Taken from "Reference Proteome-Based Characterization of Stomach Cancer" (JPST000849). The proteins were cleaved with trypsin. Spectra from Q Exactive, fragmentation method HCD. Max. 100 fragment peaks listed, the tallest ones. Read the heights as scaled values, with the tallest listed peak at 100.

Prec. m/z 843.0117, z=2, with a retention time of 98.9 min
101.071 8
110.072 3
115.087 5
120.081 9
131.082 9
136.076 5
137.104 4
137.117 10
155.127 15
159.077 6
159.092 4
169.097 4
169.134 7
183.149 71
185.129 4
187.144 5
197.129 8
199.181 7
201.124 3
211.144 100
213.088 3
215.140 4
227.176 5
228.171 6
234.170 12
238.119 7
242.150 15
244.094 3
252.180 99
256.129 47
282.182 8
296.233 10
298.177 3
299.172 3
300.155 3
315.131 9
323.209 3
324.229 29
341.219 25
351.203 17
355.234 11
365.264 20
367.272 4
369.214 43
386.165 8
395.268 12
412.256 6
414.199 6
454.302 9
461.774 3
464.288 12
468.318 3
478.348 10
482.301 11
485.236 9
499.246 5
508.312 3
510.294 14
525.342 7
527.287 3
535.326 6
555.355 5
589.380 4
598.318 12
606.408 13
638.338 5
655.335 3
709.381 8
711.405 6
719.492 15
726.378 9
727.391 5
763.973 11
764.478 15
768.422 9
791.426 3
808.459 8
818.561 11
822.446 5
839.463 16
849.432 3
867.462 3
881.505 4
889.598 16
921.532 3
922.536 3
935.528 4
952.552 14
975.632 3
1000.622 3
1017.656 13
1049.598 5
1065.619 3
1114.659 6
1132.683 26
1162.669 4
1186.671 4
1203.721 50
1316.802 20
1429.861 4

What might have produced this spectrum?
SAPLIADQAVLQLLPK(+8.01) [99%]

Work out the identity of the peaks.
y1 = 155.127, y2 = 252.180, y3 = 365.264, y4 = 478.348, y5 = 606.408, y6 = 719.492, y7 = 818.561, y8 = 889.598, y9 = 1017.656, y10 = 1132.683, y11 = 1203.721, y12 = 1316.802, y14(2+) = 763.973, b2 = 159.077, b3 = 256.129, b4 = 369.214, b5 = 482.301, b9 = 867.462, y1-18 = 137.117, y2-18 = 234.170, y5-17 = 589.380, y9-17 = 1000.622, b3-18 = 238.119, b4-18 = 351.203, b5-18 = 464.288, b6-18 = 535.326, a2 = 131.082, a4 = 341.219, a5 = 454.302, a9 = 839.463, AP internal = 169.097, PL-28 internal = 183.149, IA internal = 185.129, LI-28 internal = 199.181, PL internal = 211.144, LI internal = 227.176, LQ internal = 242.150, DQ internal = 244.094, APL internal = 282.182, QAV internal = 299.172, IAD internal = 300.155, ADQ internal = 315.131, PLI internal = 324.229, LQL internal = 355.234, ADQA internal = 386.165, APLI internal = 395.268, QAVL internal = 412.256, DQAV internal = 414.199, LQLL internal = 468.318, PLIAD internal = 510.294, imm(Q) = 101.071, y14(2+) M+1 = 764.478